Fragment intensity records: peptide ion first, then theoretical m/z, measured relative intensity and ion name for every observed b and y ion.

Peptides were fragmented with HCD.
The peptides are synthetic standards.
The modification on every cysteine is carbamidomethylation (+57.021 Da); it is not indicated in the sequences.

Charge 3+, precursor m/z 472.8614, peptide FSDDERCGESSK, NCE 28
#1 635.254 100 "y11++"
#2 591.738 48 "y10++"
#3 476.711 19 "y8++"
#4 534.225 9 "y9++"
#5 235.108 7 "b2"
#6 147.113 4 "y1"
#7 321.177 3 "y3"
#8 234.145 2 "y2"
#9 412.190 2 "y7++"
#10 465.162 1 "b4"
#11 507.241 1 "y5"

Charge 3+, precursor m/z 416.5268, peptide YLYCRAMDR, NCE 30
#1 486.213 100 "y7++"
#2 542.755 58 "y8++"
#3 175.119 19 "y1"
#4 404.681 12 "y6++"
#5 492.223 7 "y4"
#6 277.155 4 "b2"
#7 421.186 2 "y3"
#8 324.666 1 "y5++"
#9 290.146 1 "y2"

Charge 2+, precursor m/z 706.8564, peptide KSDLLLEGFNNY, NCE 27
#1 670.413 100 "b6"
#2 799.456 96 "b7"
#3 557.329 84 "b5"
#4 1003.546 61 "b9"
#5 1117.589 53 "b10"
#6 296.124 40 "y2"
#7 856.477 33 "b8"
#8 444.245 30 "b4"
#9 182.081 29 "y1"
#10 616.320 24 "b11++"
#11 410.167 21 "y3"
#12 1231.632 19 "b11"
#13 743.299 17 "y6"
#14 614.257 13 "y5"
#15 331.161 11 "b3"
#16 559.298 7 "b10++"
#17 969.468 5 "y8"
#18 428.742 4 "b8++"
#19 216.134 4 "b2"
#20 557.235 4 "y4"
#21 400.232 3 "b7++"
#22 1082.552 3 "y9"
#23 502.277 2 "b9++"
#24 335.710 1 "b6++"

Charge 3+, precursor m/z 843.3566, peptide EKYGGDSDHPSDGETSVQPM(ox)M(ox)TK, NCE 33
#1 639.284 100 "y5"
#2 421.208 54 "b3"
#3 1054.431 27 "y20++"
#4 989.396 26 "b9"
#5 258.145 23 "b2"
#6 1135.962 19 "y21++"
#7 395.196 16 "y3"
#8 770.337 15 "y14++"
#9 767.343 15 "y6"
#10 953.443 13 "y8"
#11 478.230 11 "b4"
#12 248.160 10 "y2"
#13 1240.555 10 "y11"
#14 866.411 9 "y7"
#15 881.364 9 "b17++"
#16 1539.667 9 "y14"
#17 852.337 7 "b8"
#18 542.231 7 "y4"
#19 587.244 7 "b11++"
#20 945.393 7 "b18++"
#21 737.789 6 "b14++"
#22 644.757 6 "b12++"
#23 147.113 6 "y1"
#24 993.919 5 "b19++"
#25 788.313 5 "b15++"
#26 1355.582 5 "y12"
#27 831.829 5 "b16++"
#28 650.278 5 "b6"
#29 1025.920 4 "y19++"
#30 838.866 4 "y15++"
#31 939.896 4 "y17++"

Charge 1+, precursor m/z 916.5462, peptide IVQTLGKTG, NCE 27
#1 841.514 100 "b8"
#2 442.266 80 "b4"
#3 576.335 42 "y6"
#4 362.203 41 "y4"
#5 555.350 36 "b5"
#6 740.466 33 "b7"
#7 341.218 32 "b3"
#8 704.394 26 "y7"
#9 475.287 21 "y5"
#10 612.372 16 "b6"
#11 305.182 14 "y3"

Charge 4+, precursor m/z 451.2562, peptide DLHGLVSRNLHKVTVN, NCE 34
#1 133.061 100 "y1"
#2 366.177 37 "b3"
#3 524.299 28 "b14+++"
#4 229.118 22 "b2"
#5 457.593 18 "b12+++"
#6 621.839 18 "b11++"
#7 553.309 17 "b10++"
#8 557.321 17 "b15+++"
#9 490.616 16 "b13+++"
#10 496.767 15 "b9++"
#11 525.302 12 "y14+++"
#12 423.199 11 "b4"
#13 685.886 11 "b12++"
#14 536.283 11 "b5"
#15 439.746 7 "b8++"
#16 735.420 5 "b13++"
#17 1105.611 5 "b10"
#18 560.340 3 "y5"
#19 232.129 3 "y2"
#20 785.944 3 "b14++"
#21 635.351 2 "b6"
#22 479.616 2 "y13+++"
#23 460.609 2 "y12+++"
#24 633.867 2 "y11++"
#25 718.920 2 "y13++"
#26 697.399 2 "y6"
#27 584.333 2 "y10++"
#28 992.527 2 "b9"
#29 1242.670 1 "b11"

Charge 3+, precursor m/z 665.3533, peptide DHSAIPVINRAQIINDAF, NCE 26
#1 166.086 100 "y1"
#2 708.391 88 "b13++"
#3 914.987 54 "b17++"
#4 651.849 52 "b12++"
#5 879.468 50 "b16++"
#6 524.246 45 "b5"
#7 764.933 41 "b14++"
#8 237.123 19 "y2"
#9 940.013 17 "y17++"
#10 821.955 15 "b15++"
#11 411.162 13 "b4"
#12 253.093 8 "b2"
#13 720.367 8 "b7"
#14 311.153 6 "b6++"
#15 552.301 5 "b10++"
#16 587.820 5 "b11++"
#17 352.150 4 "y3"
#18 360.687 4 "b7++"

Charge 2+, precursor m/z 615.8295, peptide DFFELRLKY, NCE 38
#1 968.556 100 "y7"
#2 821.488 81 "y6"
#3 692.445 71 "y5"
#4 263.103 49 "b2"
#5 579.361 18 "y4"
#6 808.399 15 "b6"
#7 182.081 14 "y1"
#8 310.176 10 "y2"
#9 484.782 8 "y7++"
#10 410.171 8 "b3"
#11 1049.578 6 "b8"
#12 539.214 3 "b4"
#13 423.260 3 "y3"
#14 921.483 3 "b7"
#15 558.316 2 "y8++"
#16 411.248 1 "y6++"
#17 346.726 1 "y5++"
#18 1115.625 1 "y8"

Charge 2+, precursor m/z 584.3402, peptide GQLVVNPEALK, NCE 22
#1 186.087 100 "b2"
#2 770.441 96 "y7"
#3 299.171 78 "b3"
#4 869.509 71 "y8"
#5 982.593 57 "y9"
#6 398.240 40 "b4"
#7 671.372 36 "y6"
#8 491.800 22 "y9++"
#9 557.329 16 "y5"
#10 497.308 12 "b5"
#11 147.113 5 "y1"
#12 611.351 4 "b6"
#13 331.234 3 "y3"
#14 260.197 3 "y2"
#15 1021.568 2 "b10"
#16 555.830 1 "y10++"
#17 908.484 1 "b9"
#18 385.724 1 "y7++"
#19 435.258 1 "y8++"
#20 837.446 1 "b8"
#21 460.277 1 "y4"

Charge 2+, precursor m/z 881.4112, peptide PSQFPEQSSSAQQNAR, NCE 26
#1 1302.603 100 "y12"
#2 460.219 47 "b4"
#3 313.151 35 "b3"
#4 651.805 27 "y12++"
#5 948.449 23 "y9"
#6 725.339 22 "y13++"
#7 861.417 13 "y8"
#8 1449.672 11 "y13"
#9 1076.508 11 "y10"
#10 774.385 8 "y7"
#11 814.373 7 "b7"
#12 1205.551 7 "y11"
#13 686.314 7 "b6"
#14 789.369 6 "y14++"
#15 616.316 6 "y5"
#16 488.258 6 "y4"
#17 832.885 5 "y15++"
#18 687.353 4 "y6"
#19 901.405 4 "b8"
#20 360.199 4 "y3"
#21 175.119 4 "y1"
#22 246.156 3 "y2"
#23 557.272 3 "b5"
#24 1274.565 1 "b12"
#25 988.437 1 "b9"
#26 1146.506 1 "b11"
#27 185.092 1 "b2"

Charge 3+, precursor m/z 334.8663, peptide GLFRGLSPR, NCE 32
#1 416.743 100 "y7++"
#2 529.309 37 "y5"
#3 175.119 26 "y1"
#4 272.172 13 "y2"
#5 359.204 12 "y3"
#6 343.209 8 "y6++"
#7 474.282 5 "b4"
#8 472.288 4 "y4"
#9 171.113 4 "b2"
#10 531.304 3 "b5"
#11 473.285 3 "y8++"